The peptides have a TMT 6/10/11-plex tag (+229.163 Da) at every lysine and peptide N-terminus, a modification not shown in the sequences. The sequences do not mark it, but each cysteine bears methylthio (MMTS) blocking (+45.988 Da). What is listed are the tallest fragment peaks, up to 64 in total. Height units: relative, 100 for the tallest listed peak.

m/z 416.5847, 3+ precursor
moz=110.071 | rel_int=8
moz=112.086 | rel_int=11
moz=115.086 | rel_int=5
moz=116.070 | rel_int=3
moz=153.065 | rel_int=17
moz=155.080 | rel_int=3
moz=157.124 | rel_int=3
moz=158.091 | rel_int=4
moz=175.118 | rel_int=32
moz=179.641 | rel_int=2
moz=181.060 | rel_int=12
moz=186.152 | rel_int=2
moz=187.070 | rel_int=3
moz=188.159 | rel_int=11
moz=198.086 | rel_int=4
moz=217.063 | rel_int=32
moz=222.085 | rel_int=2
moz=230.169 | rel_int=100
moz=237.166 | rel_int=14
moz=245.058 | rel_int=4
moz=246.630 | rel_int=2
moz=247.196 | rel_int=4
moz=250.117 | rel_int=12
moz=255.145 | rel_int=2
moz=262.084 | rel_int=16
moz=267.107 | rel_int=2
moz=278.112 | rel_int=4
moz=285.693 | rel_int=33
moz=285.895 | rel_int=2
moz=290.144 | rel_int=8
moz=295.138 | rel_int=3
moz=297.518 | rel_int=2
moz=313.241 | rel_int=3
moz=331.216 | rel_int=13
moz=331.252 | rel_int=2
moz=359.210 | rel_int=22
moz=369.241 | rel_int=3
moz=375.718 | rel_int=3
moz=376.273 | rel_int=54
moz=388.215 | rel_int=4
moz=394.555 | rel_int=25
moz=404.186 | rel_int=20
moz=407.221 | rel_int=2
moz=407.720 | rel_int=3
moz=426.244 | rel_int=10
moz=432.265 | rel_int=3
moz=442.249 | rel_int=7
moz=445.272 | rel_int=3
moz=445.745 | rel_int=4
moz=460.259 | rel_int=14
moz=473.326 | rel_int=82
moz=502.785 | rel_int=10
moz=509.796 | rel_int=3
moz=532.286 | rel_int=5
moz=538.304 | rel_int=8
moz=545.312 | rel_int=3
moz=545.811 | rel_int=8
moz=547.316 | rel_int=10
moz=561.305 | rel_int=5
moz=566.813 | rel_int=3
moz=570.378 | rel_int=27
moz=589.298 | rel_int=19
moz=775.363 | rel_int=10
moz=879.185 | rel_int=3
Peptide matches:
1. EGYVPPK | 80%
Observed mass: 1246.732 Da
Labelled peaks: 230.169 cleaved tag, 237.166 y2++, 285.693 y3++, 331.216 a1, 359.210 b1, 376.273 y1, 445.272 y6++, 473.326 y2, 570.378 y3

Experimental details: The study covers Mus musculus and Rattus norvegicus. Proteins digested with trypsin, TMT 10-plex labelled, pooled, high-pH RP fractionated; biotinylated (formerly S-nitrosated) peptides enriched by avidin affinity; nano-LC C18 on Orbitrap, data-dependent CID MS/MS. Proteins were proteolysed with trypsin. Mass spectrometer: Q Exactive HF.